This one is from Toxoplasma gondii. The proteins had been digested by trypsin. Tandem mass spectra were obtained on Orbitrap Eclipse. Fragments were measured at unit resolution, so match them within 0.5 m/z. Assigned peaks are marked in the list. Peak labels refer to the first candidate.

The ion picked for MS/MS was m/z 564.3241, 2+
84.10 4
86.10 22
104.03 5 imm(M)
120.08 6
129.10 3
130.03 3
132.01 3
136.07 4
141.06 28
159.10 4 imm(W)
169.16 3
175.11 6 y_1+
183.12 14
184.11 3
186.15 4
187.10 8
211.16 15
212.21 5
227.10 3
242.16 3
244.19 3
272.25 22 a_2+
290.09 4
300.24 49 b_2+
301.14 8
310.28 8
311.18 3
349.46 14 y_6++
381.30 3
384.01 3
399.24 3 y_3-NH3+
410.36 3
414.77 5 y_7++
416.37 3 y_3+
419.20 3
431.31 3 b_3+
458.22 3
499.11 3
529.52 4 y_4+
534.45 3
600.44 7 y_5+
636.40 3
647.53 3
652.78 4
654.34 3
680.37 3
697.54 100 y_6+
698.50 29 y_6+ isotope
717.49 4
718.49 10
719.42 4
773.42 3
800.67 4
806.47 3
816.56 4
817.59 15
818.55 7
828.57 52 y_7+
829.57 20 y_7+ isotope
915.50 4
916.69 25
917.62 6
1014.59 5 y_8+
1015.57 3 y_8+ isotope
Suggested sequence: IWMPALIQR
Probability correct: 99%
Lower-ranked matches: n/a
Formula: C53H86N14O11S
Error: +1.4 ppm
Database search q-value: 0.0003
Source protein: Apicomplexan specific, related protein (TGME49_223790, S8G5H2)
Location: 352-360
Order taken from the database: I7-Q8